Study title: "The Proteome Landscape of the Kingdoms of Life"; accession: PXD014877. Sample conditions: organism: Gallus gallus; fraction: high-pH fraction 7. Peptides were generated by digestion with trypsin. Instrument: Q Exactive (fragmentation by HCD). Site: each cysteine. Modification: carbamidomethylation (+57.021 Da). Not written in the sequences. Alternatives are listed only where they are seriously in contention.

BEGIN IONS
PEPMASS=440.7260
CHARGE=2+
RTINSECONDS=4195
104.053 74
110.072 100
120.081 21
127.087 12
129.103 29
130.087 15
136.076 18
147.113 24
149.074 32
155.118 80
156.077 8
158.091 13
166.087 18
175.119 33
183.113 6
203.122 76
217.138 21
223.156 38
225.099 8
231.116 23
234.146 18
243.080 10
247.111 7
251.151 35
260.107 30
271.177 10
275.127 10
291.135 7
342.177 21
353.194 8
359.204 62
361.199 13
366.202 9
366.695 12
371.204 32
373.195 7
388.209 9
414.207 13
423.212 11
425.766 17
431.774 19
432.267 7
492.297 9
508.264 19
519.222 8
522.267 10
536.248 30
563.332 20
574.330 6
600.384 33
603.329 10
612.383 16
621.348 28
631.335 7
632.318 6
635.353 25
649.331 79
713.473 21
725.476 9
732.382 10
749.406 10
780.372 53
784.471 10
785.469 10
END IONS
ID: MQLHHSK
Est. probability: 99%
Modifications: none
Precursor error: -1.2 ppm
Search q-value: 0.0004
Neutral mass: 879.437 Da
Order not fixed by the main ion series: none
Fragment annotation: 147.11 y1+, 234.15 y2+, 371.20 y3+, 508.26 y4+, 621.35 y5+, 749.41 y6+, 260.11 b2+, 373.20 b3+, 129.10 y1-H2O+, 130.09 y1-NH3+, 353.19 y3-H2O+, 732.38 y6-NH3+, 366.20 y6-H2O++, 366.70 y6-NH3++, 243.08 b2-NH3+, 388.21 int. LHH, 104.05 imm. M, 110.07 imm. H